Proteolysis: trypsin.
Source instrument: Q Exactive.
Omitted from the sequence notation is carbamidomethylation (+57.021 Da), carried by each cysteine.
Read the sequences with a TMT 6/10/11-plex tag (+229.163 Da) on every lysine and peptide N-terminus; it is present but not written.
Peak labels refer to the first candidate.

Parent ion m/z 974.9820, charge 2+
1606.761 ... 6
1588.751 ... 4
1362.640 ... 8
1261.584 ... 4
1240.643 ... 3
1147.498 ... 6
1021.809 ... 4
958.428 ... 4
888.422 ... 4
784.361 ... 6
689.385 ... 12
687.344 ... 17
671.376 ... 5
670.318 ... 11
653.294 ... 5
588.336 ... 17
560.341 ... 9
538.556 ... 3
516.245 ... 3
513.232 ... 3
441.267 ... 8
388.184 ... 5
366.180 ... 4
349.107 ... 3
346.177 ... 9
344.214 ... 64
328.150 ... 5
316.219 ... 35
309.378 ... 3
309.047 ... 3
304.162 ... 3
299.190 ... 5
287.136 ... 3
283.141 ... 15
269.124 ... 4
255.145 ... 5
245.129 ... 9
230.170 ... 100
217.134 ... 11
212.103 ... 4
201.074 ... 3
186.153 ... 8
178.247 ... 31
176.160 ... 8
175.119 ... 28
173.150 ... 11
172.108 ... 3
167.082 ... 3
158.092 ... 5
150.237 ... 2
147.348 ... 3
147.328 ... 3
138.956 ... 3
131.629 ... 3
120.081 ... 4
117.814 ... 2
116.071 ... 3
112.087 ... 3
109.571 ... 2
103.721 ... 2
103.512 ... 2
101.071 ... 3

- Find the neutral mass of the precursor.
  Multiplying (m/z − 1.00728) by 2 gives a neutral mass of 1947.949 Da.

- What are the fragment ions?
  - 175.119: y1
- 304.162: y2
- 687.344: y6
- 888.422: y8
- 1147.498: y11
- 344.214: b1
- 441.267: b2
- 588.336: b3
- 689.385: b4
- 158.092: y1-NH3
- 287.136: y2-NH3
- 388.184: y3-NH3
- 516.245: y4-NH3
- 670.318: y6-NH3
- 784.361: y7-NH3
- 958.428: y9-NH3
- 671.376: b4-H2O
- 316.219: a1
- 560.341: a3
- 212.103: internal NP
- 217.134: internal PF-CO
- 245.129: internal PF
- 269.124: internal NPG
- 283.141: internal PGQ
- 346.177: internal PFT
- 513.232: internal PGQTE
- 101.071: imm Q
- 112.087: imm R-NH3
- 120.081: imm F
- 230.170: whole tag

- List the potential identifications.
  NPFTLGDSSNPGQTER
Estimated confidence: 0.99
Next best: none

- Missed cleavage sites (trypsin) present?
  No missed sites.